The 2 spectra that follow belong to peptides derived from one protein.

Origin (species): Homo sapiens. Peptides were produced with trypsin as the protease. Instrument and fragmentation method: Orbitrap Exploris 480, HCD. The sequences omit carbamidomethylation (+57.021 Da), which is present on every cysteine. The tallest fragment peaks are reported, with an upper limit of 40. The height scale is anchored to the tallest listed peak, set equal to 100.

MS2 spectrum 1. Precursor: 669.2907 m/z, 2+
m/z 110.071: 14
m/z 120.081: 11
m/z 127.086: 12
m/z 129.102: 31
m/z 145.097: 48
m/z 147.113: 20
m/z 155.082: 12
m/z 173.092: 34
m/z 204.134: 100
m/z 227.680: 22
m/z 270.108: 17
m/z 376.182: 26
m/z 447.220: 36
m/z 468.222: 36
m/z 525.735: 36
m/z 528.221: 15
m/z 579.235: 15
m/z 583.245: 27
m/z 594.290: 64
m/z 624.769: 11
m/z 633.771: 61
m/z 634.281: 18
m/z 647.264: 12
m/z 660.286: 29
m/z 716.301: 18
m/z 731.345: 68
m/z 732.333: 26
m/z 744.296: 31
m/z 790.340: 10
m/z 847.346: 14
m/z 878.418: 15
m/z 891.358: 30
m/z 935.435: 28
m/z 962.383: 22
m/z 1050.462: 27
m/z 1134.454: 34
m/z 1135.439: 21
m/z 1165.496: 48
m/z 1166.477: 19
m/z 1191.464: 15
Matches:
1) ATDDGFHFAGDGK (prob. 99%)
Explained peaks: y2 at 204.134; y7 at 731.345; y6 at 594.290; y12(2+) at 633.771; y11 at 1165.496; a2 at 145.097; y5 at 447.220; y9(2+) at 468.222; y10(2+) at 525.735; b2 at 173.092; b11 at 1134.454; y1-H2O at 129.102; b7 at 744.296; b8 at 891.358; prec-H2O(2+) at 660.286; y9 at 935.435; y11(2+) at 583.245; y10 at 1050.462; y4 at 376.182; b9 at 962.383; y1 at 147.113; a7 at 716.301; b3-H2O at 270.108; y8 at 878.418; b12 at 1191.464; Imm-H at 110.071; b2-H2O at 155.082; y12-H2O(2+) at 624.769; Imm-F at 120.081

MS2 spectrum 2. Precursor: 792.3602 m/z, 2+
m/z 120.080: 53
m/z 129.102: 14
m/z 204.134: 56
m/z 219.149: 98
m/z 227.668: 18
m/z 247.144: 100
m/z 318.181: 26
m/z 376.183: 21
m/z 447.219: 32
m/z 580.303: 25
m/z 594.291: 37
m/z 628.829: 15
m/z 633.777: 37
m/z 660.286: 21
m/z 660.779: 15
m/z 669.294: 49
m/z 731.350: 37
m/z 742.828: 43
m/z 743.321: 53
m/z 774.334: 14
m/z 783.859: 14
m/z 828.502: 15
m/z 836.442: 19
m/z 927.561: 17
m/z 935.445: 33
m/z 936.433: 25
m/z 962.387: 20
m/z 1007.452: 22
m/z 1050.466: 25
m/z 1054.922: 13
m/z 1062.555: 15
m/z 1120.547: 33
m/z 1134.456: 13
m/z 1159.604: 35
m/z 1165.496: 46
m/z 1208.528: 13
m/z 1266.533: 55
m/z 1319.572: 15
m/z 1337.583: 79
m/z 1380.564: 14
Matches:
1) VFATDDGFHFAGDGK (prob. 99%)
Explained peaks: b2 at 247.144; a2 at 219.149; y13 at 1337.583; y2 at 204.134; y12 at 1266.533; Imm-F at 120.080; y13(2+) at 669.294; y11 at 1165.496; y14(2+) at 742.828; y6 at 594.291; y12(2+) at 633.777; y7 at 731.350; y9 at 935.445; y5 at 447.219; b3 at 318.181; y10 at 1050.466; y13-H2O(2+) at 660.286; y4 at 376.183; y13-NH3(2+) at 660.779; y13-H2O at 1319.572; b13 at 1380.564; prec-NH3(2+) at 783.859; y1-H2O at 129.102; b11 at 1208.528

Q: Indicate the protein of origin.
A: Integrin beta-2 (ITGB2, P05107).

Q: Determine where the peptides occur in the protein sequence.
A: VFATDDGFHFAGDGK (260-274), ATDDGFHFAGDGK (262-274).

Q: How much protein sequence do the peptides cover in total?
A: The sequence coverage is 15 of 769 residues, equal to 2%.